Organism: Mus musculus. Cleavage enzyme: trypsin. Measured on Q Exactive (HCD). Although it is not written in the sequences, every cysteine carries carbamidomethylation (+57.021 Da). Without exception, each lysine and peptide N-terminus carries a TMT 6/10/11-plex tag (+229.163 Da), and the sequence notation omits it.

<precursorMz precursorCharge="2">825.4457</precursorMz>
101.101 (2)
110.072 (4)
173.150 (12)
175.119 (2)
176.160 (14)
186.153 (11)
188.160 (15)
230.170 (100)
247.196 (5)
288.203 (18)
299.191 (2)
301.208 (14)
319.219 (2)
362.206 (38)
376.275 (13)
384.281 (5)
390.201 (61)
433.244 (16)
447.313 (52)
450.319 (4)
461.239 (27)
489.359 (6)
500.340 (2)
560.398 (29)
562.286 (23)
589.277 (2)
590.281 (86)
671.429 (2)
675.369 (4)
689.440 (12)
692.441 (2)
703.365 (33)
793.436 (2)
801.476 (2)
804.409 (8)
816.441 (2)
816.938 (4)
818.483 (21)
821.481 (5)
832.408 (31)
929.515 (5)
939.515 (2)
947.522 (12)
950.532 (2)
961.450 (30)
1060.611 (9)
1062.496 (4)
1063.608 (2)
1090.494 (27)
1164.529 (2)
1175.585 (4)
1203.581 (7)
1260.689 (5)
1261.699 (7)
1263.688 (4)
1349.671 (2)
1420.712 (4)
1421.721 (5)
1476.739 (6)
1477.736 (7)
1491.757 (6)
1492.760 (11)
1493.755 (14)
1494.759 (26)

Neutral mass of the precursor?
M = (m/z − 1.00728) × 2 = 1648.877 Da.

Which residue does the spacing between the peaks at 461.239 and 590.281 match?
Spacing 129.042 -> glutamate (E), residue mass 129.043.

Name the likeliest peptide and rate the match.
- CAELEEALQ[Deamidated]K: 0.95

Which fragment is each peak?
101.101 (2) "?"
110.072 (4) "?"
173.150 (12) "?"
175.119 (2) "?"
176.160 (14) "?"
186.153 (11) "?"
188.160 (15) "?"
230.170 (100) "tag ion"
247.196 (5) "?"
288.203 (18) "?"
299.191 (2) "?"
301.208 (14) "?"
319.219 (2) "?"
362.206 (38) "a1"
376.275 (13) "y1"
384.281 (5) "?"
390.201 (61) "b1"
433.244 (16) "a2"
447.313 (52) "?"
450.319 (4) "?"
461.239 (27) "b2"
489.359 (6) "?"
500.340 (2) "?"
560.398 (29) "?"
562.286 (23) "a3"
589.277 (2) "?"
590.281 (86) "b3"
671.429 (2) "y4-H2O"
675.369 (4) "a4"
689.440 (12) "y4"
692.441 (2) "?"
703.365 (33) "b4"
793.436 (2) "?"
801.476 (2) "?"
804.409 (8) "a5"
816.441 (2) "parent-H2O^2"
816.938 (4) "parent-NH3^2"
818.483 (21) "y5"
821.481 (5) "?"
832.408 (31) "b5"
929.515 (5) "y6-H2O"
939.515 (2) "?"
947.522 (12) "y6"
950.532 (2) "?"
961.450 (30) "b6"
1060.611 (9) "y7"
1062.496 (4) "?"
1063.608 (2) "?"
1090.494 (27) "?"
1164.529 (2) "?"
1175.585 (4) "?"
1203.581 (7) "?"
1260.689 (5) "y9"
1261.699 (7) "?"
1263.688 (4) "?"
1349.671 (2) "?"
1420.712 (4) "?"
1421.721 (5) "?"
1476.739 (6) "?"
1477.736 (7) "?"
1491.757 (6) "?"
1492.760 (11) "?"
1493.755 (14) "?"
1494.759 (26) "?"

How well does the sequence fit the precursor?
The computed m/z is 825.4447; the error is therefore +1.3 ppm.

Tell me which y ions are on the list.
y1, y4, y5, y6, y7 and y9.

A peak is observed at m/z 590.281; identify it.
m/z 590.281 is due to b3, that is, the first 3 residues (CAE), charge 1+.

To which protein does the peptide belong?
Citron Rho-interacting kinase (Cit, P49025), residues 1298 to 1307.